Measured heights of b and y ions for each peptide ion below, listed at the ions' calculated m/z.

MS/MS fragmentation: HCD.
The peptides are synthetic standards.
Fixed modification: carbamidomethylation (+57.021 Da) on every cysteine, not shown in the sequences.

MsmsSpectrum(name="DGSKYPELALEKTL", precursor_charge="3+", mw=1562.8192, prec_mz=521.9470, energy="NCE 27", mz=np.array([132.102, 173.056, 233.150, 260.088, 302.189, 324.653, 337.708, 361.245, 388.183, 389.174, 394.250, 445.716, 481.235, 490.287, 507.298, 537.777, 551.246, 588.829, 603.371, 648.299, 652.877, 674.408, 696.393, 716.870, 724.903, 777.341, 787.492, 890.425, 916.535, 961.463]), intensity=np.array([14, 4, 5, 1, 21, 5, 15, 22, 7, 19, 9, 19, 10, 48, 4, 2, 28, 1, 71, 2, 3, 66, 6, 6, 2, 100, 16, 35, 1, 22]), annotation=["y1", "b2", "y2", "b3", "y5²⁺", "b6²⁺", "y6²⁺", "y3", "b4", "b7²⁺", "y7²⁺", "b8²⁺", "b9²⁺", "y4", "y9²⁺", "b10²⁺", "b5", "y10²⁺", "y5", "b6", "y11²⁺", "y6", "y12²⁺", "b13²⁺", "y13²⁺", "b7", "y7", "b8", "y8", "b9"])

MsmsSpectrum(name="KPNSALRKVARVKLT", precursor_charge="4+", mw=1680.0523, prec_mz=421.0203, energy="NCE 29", mz=np.array([120.066, 226.155, 233.150, 440.946, 447.961, 483.644, 485.975, 518.326, 521.339, 592.404, 627.922, 660.915, 671.438, 724.962, 728.460]), intensity=np.array([23, 1, 1, 2, 2, 8, 6, 100, 12, 1, 3, 9, 19, 2, 30]), annotation=["y1", "b2", "y2", "b12³⁺", "y12³⁺", "b13³⁺", "y13³⁺", "y14³⁺", "b14³⁺", "y10²⁺", "y11²⁺", "b12²⁺", "y12²⁺", "b13²⁺", "y13²⁺"])

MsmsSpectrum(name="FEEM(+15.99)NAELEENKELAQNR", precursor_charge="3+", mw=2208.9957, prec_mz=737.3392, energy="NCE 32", mz=np.array([175.119, 277.118, 406.161, 417.220, 488.258, 551.286, 601.342, 615.807, 672.349, 730.384, 736.871, 772.389, 829.411, 858.479, 902.928, 967.450, 972.522, 1101.565, 1230.607, 1343.691]), intensity=np.array([31, 100, 22, 24, 73, 20, 75, 39, 59, 90, 55, 35, 71, 37, 37, 51, 35, 43, 24, 31]), annotation=["y1", "b2", "b3", "y3", "y4", "y9²⁺", "y5", "y10²⁺", "y11²⁺", "y6", "y12²⁺", "y13²⁺", "y14²⁺", "y7", "y15²⁺", "y16²⁺", "y8", "y9", "y10", "y11"])

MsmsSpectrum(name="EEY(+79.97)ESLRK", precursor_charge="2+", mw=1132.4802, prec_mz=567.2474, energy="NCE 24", mz=np.array([147.113, 259.092, 303.214, 416.298, 438.205, 494.195, 502.122, 502.726, 503.330, 631.165, 632.373, 875.402, 987.382]), intensity=np.array([39, 33, 30, 18, 100, 6, 20, 60, 69, 6, 54, 90, 35]), annotation=["y1", "b2", "y2", "y3", "y6²⁺", "b7²⁺", "b3", "y7²⁺", "y4", "b4", "y5", "y6", "b7"])

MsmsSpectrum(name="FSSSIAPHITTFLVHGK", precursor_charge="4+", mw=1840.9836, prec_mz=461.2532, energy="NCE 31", mz=np.array([147.113, 171.100, 204.134, 220.634, 322.140, 341.193, 384.889, 417.240, 440.262, 553.346, 576.830, 625.356, 660.875, 700.414, 717.417, 760.933, 801.462, 804.449, 902.509, 1015.594, 1152.652, 1249.705]), intensity=np.array([20, 5, 32, 4, 10, 76, 4, 9, 39, 29, 100, 98, 49, 16, 23, 32, 22, 9, 67, 40, 9, 9]), annotation=["y1", "y3²⁺", "y2", "y4²⁺", "b3", "y3", "y10³⁺", "y11³⁺", "y4", "y5", "y10²⁺", "y11²⁺", "y12²⁺", "y6", "y13²⁺", "y14²⁺", "y7", "y15²⁺", "y8", "y9", "y10", "y11"])

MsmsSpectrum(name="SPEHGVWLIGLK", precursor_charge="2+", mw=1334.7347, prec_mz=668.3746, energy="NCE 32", mz=np.array([147.113, 185.092, 260.197, 314.135, 317.218, 397.185, 430.302, 451.194, 453.727, 508.215, 511.811, 538.780, 543.386, 576.332, 607.283, 624.859, 729.466, 793.363, 828.534, 885.556, 906.447, 1019.531, 1022.615, 1076.552, 1151.657, 1189.636]), intensity=np.array([46, 24, 13, 11, 65, 3, 29, 23, 8, 13, 100, 4, 14, 13, 22, 49, 32, 26, 18, 90, 40, 25, 52, 37, 24, 11]), annotation=["y1", "b2", "y2", "b3", "y3", "b7²⁺", "y4", "b4", "b8²⁺", "b5", "y9²⁺", "b10²⁺", "y5", "y10²⁺", "b6", "y11²⁺", "y6", "b7", "y7", "y8", "b8", "b9", "y9", "b10", "y10", "b11"])

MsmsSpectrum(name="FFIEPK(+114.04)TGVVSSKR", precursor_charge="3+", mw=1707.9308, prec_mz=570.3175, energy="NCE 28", mz=np.array([175.119, 288.677, 295.144, 366.722, 390.246, 408.228, 477.278, 537.271, 538.315, 576.346, 586.841, 651.362, 675.415, 707.904, 732.436, 781.438, 833.484, 1172.675]), intensity=np.array([2, 2, 25, 1, 1, 5, 7, 4, 2, 9, 100, 15, 1, 42, 6, 9, 6, 4]), annotation=["y1", "y5²⁺", "b2", "y7²⁺", "y3", "b3", "y4", "b4", "y9²⁺", "y5", "y10²⁺", "y11²⁺", "y6", "y12²⁺", "y7", "y13²⁺", "y8", "y10"])

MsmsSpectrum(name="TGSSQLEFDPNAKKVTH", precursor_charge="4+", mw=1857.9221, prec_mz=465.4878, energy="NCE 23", mz=np.array([156.077, 159.076, 246.108, 257.124, 298.843, 333.140, 386.208, 429.223, 447.761, 461.199, 466.917, 505.275, 574.283, 578.809, 643.330, 699.872, 703.326, 894.516]), intensity=np.array([6, 3, 3, 2, 2, 3, 8, 1, 61, 30, 6, 18, 15, 100, 57, 12, 3, 2]), annotation=["y1", "b2", "b3", "y2", "y8³⁺", "b4", "y10³⁺", "y11³⁺", "y8²⁺", "b5", "y12³⁺", "y9²⁺", "b6", "y10²⁺", "y11²⁺", "y12²⁺", "b7", "y8"])

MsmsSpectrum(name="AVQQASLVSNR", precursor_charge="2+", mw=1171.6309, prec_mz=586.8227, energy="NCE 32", mz=np.array([171.113, 175.119, 299.171, 376.194, 475.262, 498.267, 588.346, 675.378, 746.416, 874.474, 1002.533]), intensity=np.array([26, 65, 22, 52, 48, 9, 30, 96, 100, 87, 39]), annotation=["b2", "y1", "b3", "y3", "y4", "b5", "y5", "y6", "y7", "y8", "y9"])

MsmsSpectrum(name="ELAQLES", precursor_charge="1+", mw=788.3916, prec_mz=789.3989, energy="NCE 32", mz=np.array([243.134, 314.171, 348.177, 442.230, 476.235, 555.314, 684.356]), intensity=np.array([100, 36, 8, 70, 6, 24, 8]), annotation=["b2", "b3", "y3", "b4", "y4", "b5", "b6"])

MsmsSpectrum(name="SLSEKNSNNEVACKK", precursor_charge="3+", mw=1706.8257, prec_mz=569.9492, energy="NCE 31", mz=np.array([147.113, 201.123, 275.208, 288.155, 303.176, 435.238, 506.276, 525.256, 552.252, 605.344, 646.325, 710.846, 734.387, 754.362, 810.904, 848.429, 1049.504]), intensity=np.array([4, 17, 3, 3, 2, 4, 9, 4, 4, 10, 16, 6, 3, 100, 2, 3, 5]), annotation=["y1", "b2", "y2", "b3", "y5²⁺", "y3", "y4", "y9²⁺", "b10²⁺", "y5", "y11²⁺", "y12²⁺", "y6", "y13²⁺", "y14²⁺", "y7", "y9"])

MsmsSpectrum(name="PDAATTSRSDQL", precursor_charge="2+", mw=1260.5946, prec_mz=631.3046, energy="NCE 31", mz=np.array([132.102, 213.087, 260.160, 284.124, 355.161, 456.209, 501.728, 557.257, 565.757, 618.321, 705.353, 800.390, 806.400, 887.422, 907.448, 978.485, 1002.449, 1049.522, 1130.507, 1164.549]), intensity=np.array([4, 95, 9, 95, 45, 11, 20, 7, 35, 7, 25, 5, 56, 4, 100, 55, 18, 69, 5, 56]), annotation=["y1", "b2", "y2", "b3", "b4", "b5", "b10²⁺", "b6", "b11²⁺", "y5", "y6", "b8", "y7", "b9", "y8", "y9", "b10", "y10", "b11", "y11"])

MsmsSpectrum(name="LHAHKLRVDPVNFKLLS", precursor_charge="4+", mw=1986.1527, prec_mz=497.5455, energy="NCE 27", mz=np.array([106.050, 110.071, 219.134, 251.150, 294.174, 304.194, 322.187, 357.545, 361.216, 389.896, 410.750, 422.919, 460.313, 460.933, 509.956, 535.815, 552.655, 579.677, 584.341, 587.341, 590.349, 607.381, 625.363, 628.044, 633.875, 690.897, 721.424, 764.431, 820.493, 828.478, 885.020, 917.545, 1070.622]), intensity=np.array([23, 2, 7, 11, 2, 1, 4, 62, 3, 60, 2, 13, 6, 9, 2, 34, 3, 2, 100, 4, 19, 17, 5, 16, 28, 13, 43, 6, 4, 7, 2, 7, 2]), annotation=["y1", "imm. H", "y2", "b2", "b5²⁺", "y5²⁺", "b3", "b9³⁺", "y6²⁺", "b10³⁺", "y7²⁺", "b11³⁺", "y4", "b12³⁺", "b13³⁺", "b9²⁺", "b14³⁺", "y15³⁺", "b10²⁺", "b5", "b15³⁺", "y5", "y16³⁺", "b16³⁺", "b11²⁺", "b12²⁺", "y6", "b13²⁺", "y7", "b14²⁺", "b15²⁺", "y8", "b9"])